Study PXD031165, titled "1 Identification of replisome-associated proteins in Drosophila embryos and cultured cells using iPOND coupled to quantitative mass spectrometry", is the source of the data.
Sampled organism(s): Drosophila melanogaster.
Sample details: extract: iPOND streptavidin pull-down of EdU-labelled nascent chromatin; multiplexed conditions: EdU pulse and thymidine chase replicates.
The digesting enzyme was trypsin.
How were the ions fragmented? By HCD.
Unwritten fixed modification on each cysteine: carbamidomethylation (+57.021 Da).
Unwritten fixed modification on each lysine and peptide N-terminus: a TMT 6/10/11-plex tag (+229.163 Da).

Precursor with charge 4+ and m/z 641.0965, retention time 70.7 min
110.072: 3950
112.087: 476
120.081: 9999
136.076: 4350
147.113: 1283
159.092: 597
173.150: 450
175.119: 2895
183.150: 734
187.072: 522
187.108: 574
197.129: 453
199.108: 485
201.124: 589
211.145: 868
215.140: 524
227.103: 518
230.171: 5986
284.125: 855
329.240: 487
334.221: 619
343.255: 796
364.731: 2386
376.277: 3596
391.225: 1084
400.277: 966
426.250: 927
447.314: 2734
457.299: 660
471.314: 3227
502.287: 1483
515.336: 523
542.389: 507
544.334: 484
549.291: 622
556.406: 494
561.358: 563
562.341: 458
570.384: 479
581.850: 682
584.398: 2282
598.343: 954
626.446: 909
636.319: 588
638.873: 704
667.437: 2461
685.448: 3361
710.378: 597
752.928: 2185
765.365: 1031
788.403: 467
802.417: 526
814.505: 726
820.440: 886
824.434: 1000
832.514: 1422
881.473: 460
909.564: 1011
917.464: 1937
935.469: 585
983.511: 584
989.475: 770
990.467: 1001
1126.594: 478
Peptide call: YENEVALRQSVEADINGLRR [90%]
Formula: C106[13C]4H182N33[15N]O36
Matched intensity: 26%
Backbone bonds with an ion: 7 of 19
Source protein: Keratin, type I cytoskeletal 10 (KRT10, P13645)
Protein positions: 238-257
Taxon: Homo sapiens
Precursor neutral mass: 2560.357 Da
Stretches of unproven order: Y1-N3, V5-A6, L7-S10, V11-E12, A13-D14, I15-R19
Assignments: 175.119 is y1+, 364.731 is y6++, 636.319 is b3+, 765.365 is b4+, 935.469 is b6+, 710.378 is b10++, 824.434 is b12++, 917.464 is b14++, 598.343 is y5-NH3+, 112.087 is imm. R-NH3, 136.076 is imm. Y, 230.171 is whole tag